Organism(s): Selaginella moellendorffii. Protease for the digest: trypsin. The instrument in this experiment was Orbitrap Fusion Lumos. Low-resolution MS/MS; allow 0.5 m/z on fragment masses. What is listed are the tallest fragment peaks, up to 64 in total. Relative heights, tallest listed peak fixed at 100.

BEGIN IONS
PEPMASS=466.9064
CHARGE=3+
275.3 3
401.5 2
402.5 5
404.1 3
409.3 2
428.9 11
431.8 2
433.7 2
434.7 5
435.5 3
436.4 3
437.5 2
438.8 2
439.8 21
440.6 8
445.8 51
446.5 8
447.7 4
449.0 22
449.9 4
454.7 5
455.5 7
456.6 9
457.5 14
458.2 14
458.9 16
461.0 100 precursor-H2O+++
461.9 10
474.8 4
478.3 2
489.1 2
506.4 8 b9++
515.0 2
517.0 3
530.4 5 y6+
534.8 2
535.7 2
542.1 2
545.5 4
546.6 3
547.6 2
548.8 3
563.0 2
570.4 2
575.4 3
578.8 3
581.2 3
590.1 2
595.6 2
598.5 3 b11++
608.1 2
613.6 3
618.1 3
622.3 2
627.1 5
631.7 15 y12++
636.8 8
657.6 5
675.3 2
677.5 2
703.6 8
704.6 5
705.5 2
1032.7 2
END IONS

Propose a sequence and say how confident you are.
HTKPEEM[Oxidation]AAIAGK
Probability: 99%
Runners-up: none close

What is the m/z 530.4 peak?
m/z 530.4 is labelled y6+, which refers to the last 6 residues (AAIAGK), charge 1+.

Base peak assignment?
Ion precursor-H2O+++ is the peak at m/z 461.0: the whole peptide after loss of water.